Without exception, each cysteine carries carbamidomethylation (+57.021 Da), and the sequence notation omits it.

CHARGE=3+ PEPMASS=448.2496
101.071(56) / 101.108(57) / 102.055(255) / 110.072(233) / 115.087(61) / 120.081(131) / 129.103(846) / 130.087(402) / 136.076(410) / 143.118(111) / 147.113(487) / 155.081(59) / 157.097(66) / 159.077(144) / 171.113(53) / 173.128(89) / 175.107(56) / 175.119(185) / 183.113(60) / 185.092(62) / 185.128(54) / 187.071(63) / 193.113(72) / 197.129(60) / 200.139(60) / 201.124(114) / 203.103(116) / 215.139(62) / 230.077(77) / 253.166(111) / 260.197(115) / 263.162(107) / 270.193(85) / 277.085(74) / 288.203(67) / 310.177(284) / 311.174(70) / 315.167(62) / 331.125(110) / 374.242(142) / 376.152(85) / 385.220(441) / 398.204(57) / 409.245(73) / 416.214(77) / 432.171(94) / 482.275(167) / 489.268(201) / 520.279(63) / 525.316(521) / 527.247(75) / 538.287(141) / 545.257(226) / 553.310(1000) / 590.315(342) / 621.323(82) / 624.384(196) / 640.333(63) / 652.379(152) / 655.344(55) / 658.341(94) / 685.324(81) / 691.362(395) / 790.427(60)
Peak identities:
mz,ion
101.108,immonium K
129.103,y1-H2O+
130.087,y1-NH3+
147.113,y1+
193.113,b3++
253.166,b2-NH3+
260.197,y2+
270.193,b2+
331.125,int TDN
374.242,y3+
385.220,b3+
432.171,int TTDN
482.275,b4+
489.268,y4+
525.316,a5+
553.310,b5+
590.315,y5+
624.384,a6+
652.379,b6+
691.362,y6+
790.427,y7+
Top candidate: LRDPAVTTDNLK [0.99]
Mods: none
Formula: C57H99N17O20
Error: +1.3 ppm
Explained intensity: 57%
Bond coverage: 10 of 11
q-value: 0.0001
Residues the ladder does not order: L1-R2

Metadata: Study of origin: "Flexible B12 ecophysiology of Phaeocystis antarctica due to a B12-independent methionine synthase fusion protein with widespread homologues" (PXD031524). Organism(s): Phaeocystis antarctica. Digest: trypsin. Data were collected on Q Exactive.